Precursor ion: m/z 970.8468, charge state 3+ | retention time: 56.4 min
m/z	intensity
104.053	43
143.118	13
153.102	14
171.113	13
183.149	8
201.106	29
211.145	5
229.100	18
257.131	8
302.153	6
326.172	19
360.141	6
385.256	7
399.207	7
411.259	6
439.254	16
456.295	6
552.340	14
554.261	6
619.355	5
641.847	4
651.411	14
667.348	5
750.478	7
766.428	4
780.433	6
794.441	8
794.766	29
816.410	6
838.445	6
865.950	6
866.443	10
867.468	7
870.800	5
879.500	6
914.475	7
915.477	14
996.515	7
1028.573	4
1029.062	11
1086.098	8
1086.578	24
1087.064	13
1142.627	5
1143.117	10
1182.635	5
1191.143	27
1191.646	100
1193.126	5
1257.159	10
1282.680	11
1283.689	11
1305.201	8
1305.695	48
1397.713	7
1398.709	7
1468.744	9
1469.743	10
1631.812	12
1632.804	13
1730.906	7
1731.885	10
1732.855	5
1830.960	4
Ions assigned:
immonium M	104.053
a(2)	143.118
b(2)-H2O	153.102
b(2)	171.113
b(3)	302.153
internal-PLD	326.172
internal-MPM	360.141
y(3)	385.256
b(4)	399.207
internal-PLDI	439.254
y(4)	456.295
internal-PLDIL	552.340
y(5)	619.355
y(11)^2	641.847
internal-PLDILV	651.411
internal-PMPLDI	667.348
y(6)	766.428
y(14)^2	816.410
y(15)^2	865.950
y(7)	867.468
y(16)^2	915.477
y(8)	996.515
y(18)^2	1028.573
y(20)^2	1142.627
y(21)-NH3^2	1182.635
y(21)^2	1191.143
y(11)	1282.680
y(11) isotope	1283.689
y(23)^2	1305.201
y(12)	1397.713
y(12) isotope	1398.709
y(13)	1468.744
y(13) isotope	1469.743
y(14)	1631.812
y(14) isotope	1632.804
Top candidate: GLMPMPLDILVVYADGTKETFYAPLR [99%]
Formula: C135H212N30O37S2 | Precursor error: +3.9 ppm | Intensity explained: 47% | Bond coverage: 18 of 25 | From protein: Peptidase M1 membrane alanine aminopeptidase (Celly_1304, F0RH91) | Protein's organism: Cellulophaga lytica | Precursor neutral mass: 2909.519 Da | Residues the ladder does not order: G1-L2, L7-D8, G16-K18, P24-R26

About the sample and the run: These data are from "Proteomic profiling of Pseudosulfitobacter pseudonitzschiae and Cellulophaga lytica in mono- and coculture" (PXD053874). Species in the dataset: Cellulophaga lytica and Pseudosulfitobacter pseudonitzschiae. The sample: material: cells from agar colonies; medium: RMAR agar (1.2% agar). The proteins were cleaved with trypsin. Acquired on Orbitrap Exploris 480 with HCD.